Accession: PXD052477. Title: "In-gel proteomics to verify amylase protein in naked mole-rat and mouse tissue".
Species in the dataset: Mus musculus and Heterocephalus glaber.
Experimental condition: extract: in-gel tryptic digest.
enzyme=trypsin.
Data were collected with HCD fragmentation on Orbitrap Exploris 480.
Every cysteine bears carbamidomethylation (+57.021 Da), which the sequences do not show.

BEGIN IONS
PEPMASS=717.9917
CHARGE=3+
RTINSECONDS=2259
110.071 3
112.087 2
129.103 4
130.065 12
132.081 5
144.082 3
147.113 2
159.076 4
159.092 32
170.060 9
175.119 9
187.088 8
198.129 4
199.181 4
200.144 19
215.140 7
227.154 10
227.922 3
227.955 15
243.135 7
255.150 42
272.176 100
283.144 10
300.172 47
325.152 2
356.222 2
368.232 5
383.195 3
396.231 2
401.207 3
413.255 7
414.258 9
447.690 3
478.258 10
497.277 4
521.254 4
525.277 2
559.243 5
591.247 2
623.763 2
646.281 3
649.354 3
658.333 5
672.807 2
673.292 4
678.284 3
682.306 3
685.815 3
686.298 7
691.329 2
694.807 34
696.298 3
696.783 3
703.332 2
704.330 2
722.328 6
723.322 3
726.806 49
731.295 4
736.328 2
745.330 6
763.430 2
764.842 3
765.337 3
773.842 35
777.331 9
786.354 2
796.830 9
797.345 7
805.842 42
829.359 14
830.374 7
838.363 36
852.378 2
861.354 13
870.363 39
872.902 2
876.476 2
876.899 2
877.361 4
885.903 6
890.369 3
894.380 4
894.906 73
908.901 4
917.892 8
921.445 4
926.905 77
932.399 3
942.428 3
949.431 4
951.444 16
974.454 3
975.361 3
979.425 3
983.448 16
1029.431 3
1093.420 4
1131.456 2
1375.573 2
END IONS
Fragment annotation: 175.119 [y1], 478.258 [y3], 722.328 [y5], 894.380 [y7], 447.690 [y7²⁺], 591.247 [y10²⁺], 678.284 [y12²⁺], 726.806 [y13²⁺], 777.331 [y14²⁺], 805.842 [y15²⁺], 870.363 [y16²⁺], 926.905 [y17²⁺], 983.448 [y18²⁺], 300.172 [b2], 413.255 [b3], 414.258 [y3-CH4SO], 658.333 [y5-CH4SO], 830.374 [y7-CH4SO], 1093.420 [y9-NH3], 646.281 [y12-CH4SO²⁺], 694.807 [y13-CH4SO²⁺], 745.330 [y14-CH4SO²⁺], 773.842 [y15-CH4SO²⁺], 796.830 [y15-H2O²⁺], 838.363 [y16-CH4SO²⁺], 861.354 [y16-H2O²⁺], 894.906 [y17-CH4SO²⁺], 917.892 [y17-H2O²⁺], 951.444 [y18-CH4SO²⁺], 272.176 [a2], 159.076 [internal GT], 215.140 [internal LE-CO], 243.135 [internal LE], 401.207 [internal LEGT], 112.087 [imm R-NH3], 159.092 [imm W]
Possible peptides:
1. WLLEGTPSSASEGDEDM(+15.99)RR (confidence 99%)
Mods: oxidation on M17 | Molecular formula: C88H138N26O35S | Precursor error: -0.3 ppm | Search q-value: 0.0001 | Observed mass: 2150.953 Da | Residues the ladder does not order: A10-E12, G13-D14, E15-D16, M17-R18